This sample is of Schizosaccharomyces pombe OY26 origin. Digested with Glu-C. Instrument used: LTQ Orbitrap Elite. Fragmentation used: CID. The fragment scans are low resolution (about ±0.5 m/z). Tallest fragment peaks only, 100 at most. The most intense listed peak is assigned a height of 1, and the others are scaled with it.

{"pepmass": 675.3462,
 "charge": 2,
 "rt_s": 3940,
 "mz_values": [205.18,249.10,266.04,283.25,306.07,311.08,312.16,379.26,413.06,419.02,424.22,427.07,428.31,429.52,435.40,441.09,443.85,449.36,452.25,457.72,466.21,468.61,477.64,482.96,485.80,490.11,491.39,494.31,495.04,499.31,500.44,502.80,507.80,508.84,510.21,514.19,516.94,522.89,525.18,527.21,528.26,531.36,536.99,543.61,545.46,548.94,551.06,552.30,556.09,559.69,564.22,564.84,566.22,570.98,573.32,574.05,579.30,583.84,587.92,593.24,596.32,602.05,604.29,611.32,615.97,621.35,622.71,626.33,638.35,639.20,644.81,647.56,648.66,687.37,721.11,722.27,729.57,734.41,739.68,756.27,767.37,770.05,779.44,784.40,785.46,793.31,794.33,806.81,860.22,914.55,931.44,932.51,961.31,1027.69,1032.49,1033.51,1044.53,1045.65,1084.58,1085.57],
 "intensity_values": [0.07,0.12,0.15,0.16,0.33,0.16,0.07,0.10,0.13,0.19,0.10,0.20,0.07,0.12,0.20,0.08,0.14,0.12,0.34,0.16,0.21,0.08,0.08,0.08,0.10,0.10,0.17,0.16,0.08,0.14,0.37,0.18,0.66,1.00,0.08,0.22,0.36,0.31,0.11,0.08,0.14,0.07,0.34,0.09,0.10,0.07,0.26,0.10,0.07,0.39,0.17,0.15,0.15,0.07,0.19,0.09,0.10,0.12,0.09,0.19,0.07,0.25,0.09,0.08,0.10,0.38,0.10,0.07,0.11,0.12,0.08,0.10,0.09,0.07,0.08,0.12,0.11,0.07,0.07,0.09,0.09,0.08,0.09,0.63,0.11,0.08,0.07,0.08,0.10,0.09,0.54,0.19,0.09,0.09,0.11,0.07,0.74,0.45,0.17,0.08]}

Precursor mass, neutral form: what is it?
In daltons, 1348.678, from (m/z − 1.00728) × 2.

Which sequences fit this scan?
1. HQKNIYFITGE [99%]

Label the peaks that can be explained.
205.18 (y2), 249.10 (b2-NH3), 266.04 (b2), 306.07 (y3), 522.89 (b8++), 566.22 (y5), 604.29 (b5-NH3), 621.35 (b5), 767.37 (b6-NH3), 784.40 (b6), 785.46 (b6 M+1), 931.44 (b7), 932.51 (b7 M+1), 1044.53 (b8), 1045.65 (b8 M+1), 1084.58 (y9), 1085.57 (y9 M+1)

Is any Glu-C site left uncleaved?
None were missed.